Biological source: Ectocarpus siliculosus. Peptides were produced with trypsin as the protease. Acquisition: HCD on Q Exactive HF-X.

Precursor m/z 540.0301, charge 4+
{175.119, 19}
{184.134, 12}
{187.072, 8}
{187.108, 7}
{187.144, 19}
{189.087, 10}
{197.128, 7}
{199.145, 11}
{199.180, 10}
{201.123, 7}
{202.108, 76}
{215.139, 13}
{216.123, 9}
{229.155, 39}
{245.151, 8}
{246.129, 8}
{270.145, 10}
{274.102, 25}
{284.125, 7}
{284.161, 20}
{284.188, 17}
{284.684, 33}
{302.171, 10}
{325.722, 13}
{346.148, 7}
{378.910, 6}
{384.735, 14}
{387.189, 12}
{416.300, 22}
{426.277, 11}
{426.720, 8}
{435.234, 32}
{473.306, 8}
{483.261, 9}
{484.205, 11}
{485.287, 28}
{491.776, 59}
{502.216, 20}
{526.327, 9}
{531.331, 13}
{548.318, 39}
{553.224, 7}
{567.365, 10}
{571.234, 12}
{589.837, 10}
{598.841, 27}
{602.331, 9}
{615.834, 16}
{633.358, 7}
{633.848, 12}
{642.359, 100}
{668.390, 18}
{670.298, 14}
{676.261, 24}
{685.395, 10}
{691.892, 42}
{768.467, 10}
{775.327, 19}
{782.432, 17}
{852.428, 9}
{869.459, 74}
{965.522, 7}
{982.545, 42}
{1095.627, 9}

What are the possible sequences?
SGELDC[Propionamide]VVSTIISNHDKLR
Conf.: probable, 90%

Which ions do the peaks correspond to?
175.119 y_1 | 416.300 y_3 | 531.331 y_4 | 668.390 y_5 | 782.432 y_6 | 869.459 y_7 | 435.234 y_7++ | 982.545 y_8 | 491.776 y_8++ | 1095.627 y_9 | 548.318 y_9++ | 598.841 y_10++ | 642.359 y_11++ | 691.892 y_12++ | 274.102 b_3 | 387.189 b_4 | 502.216 b_5 | 676.261 b_6 | 775.327 b_7 | 852.428 y_7-NH3 | 426.720 y_7-NH3++ | 965.522 y_8-NH3 | 483.261 y_8-NH3++ | 589.837 y_10-H2O++ | 633.358 y_11-H2O++ | 633.848 y_11-NH3++ | 484.205 b_5-H2O | 187.072 int(GE) | 187.108 int(VS) | 187.144 int(TI-CO) | 189.087 int(ST) | 197.128 int(TI-H2O) | 199.145 int(VV) | 201.123 int(IS) | 215.139 int(TI) | 284.161 int(STI-H2O) | 302.171 int(STI)

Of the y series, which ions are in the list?
y1, y3, y4, y5, y6, y7, y8, y9, y10, y11 and y12.